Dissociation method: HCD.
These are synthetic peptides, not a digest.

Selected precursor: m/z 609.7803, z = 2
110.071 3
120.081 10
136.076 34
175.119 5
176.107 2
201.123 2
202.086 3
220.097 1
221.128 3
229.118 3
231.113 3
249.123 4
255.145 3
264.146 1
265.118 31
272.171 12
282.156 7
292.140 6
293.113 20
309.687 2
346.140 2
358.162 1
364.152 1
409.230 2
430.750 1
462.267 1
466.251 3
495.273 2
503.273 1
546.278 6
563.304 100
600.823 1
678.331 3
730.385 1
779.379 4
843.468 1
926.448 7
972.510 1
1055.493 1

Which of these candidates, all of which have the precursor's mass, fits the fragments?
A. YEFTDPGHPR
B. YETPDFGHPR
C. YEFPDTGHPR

The peptide is YEFTDPGHPR (A).

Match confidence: almost certain, 99%
Fragment matches: 563.304: y5; 136.076: imm(Y); 265.118: a2; 293.113: b2; 272.171: y2; 120.081: imm(F); 926.448: y8; 282.156: y5++; 292.140: int(PGH); 546.278: y5-NH3; 175.119: y1; 249.123: int(FT); 779.379: y7; 466.251: y4; 110.071: imm(H); 678.331: y6; 231.113: int(FT-H2O); 255.145: y2-NH3; 221.128: int(FT-CO); 346.140: int(FTD-H2O); 409.230: y3; 1055.493: y9; 364.152: int(FTD)